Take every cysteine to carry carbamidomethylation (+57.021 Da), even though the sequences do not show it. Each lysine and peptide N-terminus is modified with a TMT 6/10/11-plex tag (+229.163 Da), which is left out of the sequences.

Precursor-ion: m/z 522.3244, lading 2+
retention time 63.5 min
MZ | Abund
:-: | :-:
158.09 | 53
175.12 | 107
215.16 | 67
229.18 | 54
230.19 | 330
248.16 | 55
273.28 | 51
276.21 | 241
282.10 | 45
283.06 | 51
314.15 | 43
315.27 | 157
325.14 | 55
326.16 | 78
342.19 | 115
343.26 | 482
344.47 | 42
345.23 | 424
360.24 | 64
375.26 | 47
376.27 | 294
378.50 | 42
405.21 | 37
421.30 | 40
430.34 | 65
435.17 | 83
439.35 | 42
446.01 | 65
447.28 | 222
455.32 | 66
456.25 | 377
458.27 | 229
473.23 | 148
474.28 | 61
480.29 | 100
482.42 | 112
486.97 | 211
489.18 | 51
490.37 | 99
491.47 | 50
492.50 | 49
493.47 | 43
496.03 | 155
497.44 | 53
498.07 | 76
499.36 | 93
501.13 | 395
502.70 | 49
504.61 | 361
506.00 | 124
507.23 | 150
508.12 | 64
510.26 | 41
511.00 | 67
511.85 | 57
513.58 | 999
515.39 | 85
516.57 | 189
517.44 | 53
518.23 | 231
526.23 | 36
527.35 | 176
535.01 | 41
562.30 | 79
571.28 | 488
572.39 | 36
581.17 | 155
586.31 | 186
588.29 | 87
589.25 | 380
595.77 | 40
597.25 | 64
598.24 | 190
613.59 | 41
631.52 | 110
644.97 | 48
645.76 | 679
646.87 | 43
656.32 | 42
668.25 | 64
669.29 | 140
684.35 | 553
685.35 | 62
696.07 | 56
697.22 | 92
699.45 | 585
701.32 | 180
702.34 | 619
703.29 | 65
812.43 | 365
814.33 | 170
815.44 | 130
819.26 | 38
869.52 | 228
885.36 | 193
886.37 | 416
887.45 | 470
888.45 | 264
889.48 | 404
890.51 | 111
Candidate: DILLQGR
ID confidence: secure, 99%
PTMs: only the fixed ones
Chemical formula: C43[13C]4H83N12[15N]O13
Calculated mass: 1042.6338 Da
Explained intensity: 29%
Backbone bonds with an ion: 6 of 6
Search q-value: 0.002
Source protein: Protein Aster-B (Gramd1b, Q80TI0)
Observed mass: 1042.634 Da
Interpreted peaks: 513.58 [precursor-H2O²⁺]; 699.45 [y6]; 684.35 [b4]; 571.28 [b3]; 345.23 [b1]; 812.43 [b5]; 458.27 [b2]; 869.52 [b6]; 586.31 [y5]; 473.23 [y4]; 342.19 [y3-H2O]; 175.12 [y1]; 215.16 [y2-NH3]; 430.34 [a2]; 360.24 [y3]; 685.35 [b4 M+1]; 474.28 [y4 M+1]; 158.09 [y1-NH3]; 572.39 [b3 M+1]

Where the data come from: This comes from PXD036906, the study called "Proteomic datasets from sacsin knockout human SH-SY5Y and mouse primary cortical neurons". Sample organism: Mus musculus. Protein digestion was performed with trypsin. Fragmentation | CID. The fragment scans are low resolution (about ±0.5 m/z).